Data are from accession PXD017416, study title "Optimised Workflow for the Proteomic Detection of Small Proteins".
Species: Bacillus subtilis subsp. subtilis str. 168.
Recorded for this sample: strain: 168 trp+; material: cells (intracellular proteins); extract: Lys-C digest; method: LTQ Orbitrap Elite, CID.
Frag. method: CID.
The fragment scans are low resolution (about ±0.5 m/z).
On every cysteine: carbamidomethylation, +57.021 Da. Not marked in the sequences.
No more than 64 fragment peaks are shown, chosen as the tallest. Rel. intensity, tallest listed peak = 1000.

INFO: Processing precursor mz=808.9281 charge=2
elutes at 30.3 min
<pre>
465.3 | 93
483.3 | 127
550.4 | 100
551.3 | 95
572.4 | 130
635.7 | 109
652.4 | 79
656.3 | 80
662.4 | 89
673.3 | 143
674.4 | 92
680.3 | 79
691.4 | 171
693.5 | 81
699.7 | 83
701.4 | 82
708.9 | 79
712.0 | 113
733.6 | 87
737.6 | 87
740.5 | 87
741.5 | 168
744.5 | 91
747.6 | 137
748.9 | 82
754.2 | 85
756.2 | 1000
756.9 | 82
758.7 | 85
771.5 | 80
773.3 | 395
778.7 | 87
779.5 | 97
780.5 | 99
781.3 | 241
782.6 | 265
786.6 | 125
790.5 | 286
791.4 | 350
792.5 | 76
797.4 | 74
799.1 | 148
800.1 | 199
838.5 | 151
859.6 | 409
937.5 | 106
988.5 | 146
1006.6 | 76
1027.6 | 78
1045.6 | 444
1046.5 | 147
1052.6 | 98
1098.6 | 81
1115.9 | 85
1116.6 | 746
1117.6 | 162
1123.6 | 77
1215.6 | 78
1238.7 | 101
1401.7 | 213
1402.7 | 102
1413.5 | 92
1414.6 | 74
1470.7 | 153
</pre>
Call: SLNSVAGEGTEIQAIK, probability 0.99
Modifications: none
Elemental formula: C68H117N19O26
Monoisotopic mass: 1615.8417 Da
Precursor error: -0.0 ppm
Matched intensity: 31%
Bonds covered: 8 of 15
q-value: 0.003
Protein's organism: Bacillus subtilis
Observed mass: 1615.842 Da
Termini: one end was not made by the enzyme
Order not fixed by the main ion series: S1-L2, N3-S4, G9-T10, E11-I15
Annotation: 1116.6 (y11), 1045.6 (y10), 859.6 (y8), 800.1 (prec-H2O^2+), 1117.6 (y11 13C), 1470.7 (b15), 1046.5 (y10 13C), 988.5 (y9), 572.4 (b6 or y5), 483.3 (b5-H2O), 701.4 (y6), 1098.6 (y11-H2O), 708.9 (y14^2+), 1215.6 (y12), 1027.6 (y10-H2O), 797.4 (b9-H2O)